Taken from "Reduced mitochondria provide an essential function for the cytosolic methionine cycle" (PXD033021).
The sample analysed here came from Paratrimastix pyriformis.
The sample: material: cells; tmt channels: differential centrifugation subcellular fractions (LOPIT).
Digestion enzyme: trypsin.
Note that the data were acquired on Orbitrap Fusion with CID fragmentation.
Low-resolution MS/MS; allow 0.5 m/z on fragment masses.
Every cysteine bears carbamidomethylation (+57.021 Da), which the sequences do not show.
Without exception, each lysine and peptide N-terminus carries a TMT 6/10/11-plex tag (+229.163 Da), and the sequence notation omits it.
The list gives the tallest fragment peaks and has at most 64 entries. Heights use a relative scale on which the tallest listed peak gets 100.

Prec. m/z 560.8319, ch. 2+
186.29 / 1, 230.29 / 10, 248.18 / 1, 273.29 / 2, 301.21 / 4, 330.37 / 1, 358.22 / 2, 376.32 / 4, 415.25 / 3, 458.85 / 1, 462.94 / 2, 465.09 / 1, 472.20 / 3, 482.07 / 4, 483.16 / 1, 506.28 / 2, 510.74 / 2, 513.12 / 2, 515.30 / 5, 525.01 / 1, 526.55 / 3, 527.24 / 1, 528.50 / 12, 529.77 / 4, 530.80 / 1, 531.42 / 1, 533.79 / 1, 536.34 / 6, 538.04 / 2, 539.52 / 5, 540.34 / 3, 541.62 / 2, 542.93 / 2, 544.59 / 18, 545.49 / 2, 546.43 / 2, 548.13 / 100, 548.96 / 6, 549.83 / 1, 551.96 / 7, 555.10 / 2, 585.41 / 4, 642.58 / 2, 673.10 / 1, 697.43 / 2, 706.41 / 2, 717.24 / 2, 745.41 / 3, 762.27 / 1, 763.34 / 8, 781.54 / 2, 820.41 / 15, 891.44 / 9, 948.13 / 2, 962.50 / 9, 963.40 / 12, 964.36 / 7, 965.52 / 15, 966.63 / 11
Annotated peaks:
ion	m/z
y_1 +K	376.32
y_2 +C	536.34
y_4 +GL	706.41
y_5 +G	763.34
y_6 +G	820.41
b_1 +A	301.21
b_3 +GG	415.25
b_4 +G	472.20
b_5 +L	585.41
b_6 +C	745.41
a_1	273.29
precursor-H2O^2	551.96
Peptide candidates:
- AGGGLCK - very likely, 90%
Formula: C42[13C]8H87N11[15N]2O13S
Monoisotopic mass: 1119.6476 Da
Bonds covered: 6 of 6
Protein match: Vault protein inter-alpha-trypsin domain (PAPYR_5583, A0ABQ8ULP1)
Species: Paratrimastix pyriformis
Stretches of unproven order: none